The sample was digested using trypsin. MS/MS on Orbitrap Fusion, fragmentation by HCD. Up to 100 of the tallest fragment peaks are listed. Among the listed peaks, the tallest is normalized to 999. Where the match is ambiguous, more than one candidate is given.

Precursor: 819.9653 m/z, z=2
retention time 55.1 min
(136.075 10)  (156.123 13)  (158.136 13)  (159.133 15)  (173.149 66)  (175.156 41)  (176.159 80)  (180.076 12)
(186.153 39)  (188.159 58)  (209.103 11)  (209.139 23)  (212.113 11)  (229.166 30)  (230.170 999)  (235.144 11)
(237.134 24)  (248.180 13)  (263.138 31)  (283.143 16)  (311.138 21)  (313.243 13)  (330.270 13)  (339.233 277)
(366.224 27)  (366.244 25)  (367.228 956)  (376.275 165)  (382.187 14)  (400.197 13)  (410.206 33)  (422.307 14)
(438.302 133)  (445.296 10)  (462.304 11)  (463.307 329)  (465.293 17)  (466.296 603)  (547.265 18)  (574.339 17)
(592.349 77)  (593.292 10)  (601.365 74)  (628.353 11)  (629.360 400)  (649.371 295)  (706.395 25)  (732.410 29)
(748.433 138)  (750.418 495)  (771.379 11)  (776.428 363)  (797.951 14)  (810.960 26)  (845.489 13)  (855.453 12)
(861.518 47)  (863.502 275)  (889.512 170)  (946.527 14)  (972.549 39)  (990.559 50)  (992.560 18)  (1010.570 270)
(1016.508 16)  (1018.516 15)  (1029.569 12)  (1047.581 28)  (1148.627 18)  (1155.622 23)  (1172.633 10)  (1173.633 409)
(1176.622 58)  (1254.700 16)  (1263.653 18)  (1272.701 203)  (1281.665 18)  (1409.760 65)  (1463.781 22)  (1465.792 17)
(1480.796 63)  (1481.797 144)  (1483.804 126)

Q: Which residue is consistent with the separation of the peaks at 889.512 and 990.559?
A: The spacing of 101.047 matches threonine (T), whose residue mass is 101.048.

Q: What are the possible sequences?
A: (+229.16)-HVYFITGESK(+229.16)
Estimated confidence: 99%
Close rivals: none close

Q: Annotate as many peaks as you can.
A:
ion	m/z
y1	376.275
y2	463.307
y3	592.349
y4	649.371
y5	750.418
y6	863.502
y7	1010.570
y8	1173.633
y9	1272.701
b1	367.228
b2	466.296
b3	629.360
b4	776.428
b5	889.512
b6	990.559
b7	1047.581
b8	1176.622
b9	1263.653
y2-H2O	445.296
y3-H2O	574.339
y5-H2O	732.410
y6-H2O	845.489
y7-H2O	992.560
y8-H2O	1155.622
y9-H2O	1254.700
b6-H2O	972.549
b7-H2O	1029.569
a1	339.233
a2	438.302
a3	601.365
a4	748.433
a5	861.518
a8	1148.627
parent-H2O(2+)	810.960
int. VY-CO	235.144
int. VY	263.138
int. YF-CO	283.143
int. YF	311.138
int. VYF	410.206
Y immonium	136.075
cleaved tag	230.170

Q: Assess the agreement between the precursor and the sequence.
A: Computed m/z 819.9664, giving -1.4 ppm error.

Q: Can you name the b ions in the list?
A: b1, b2, b3, b4, b5, b6, b7, b8 and b9.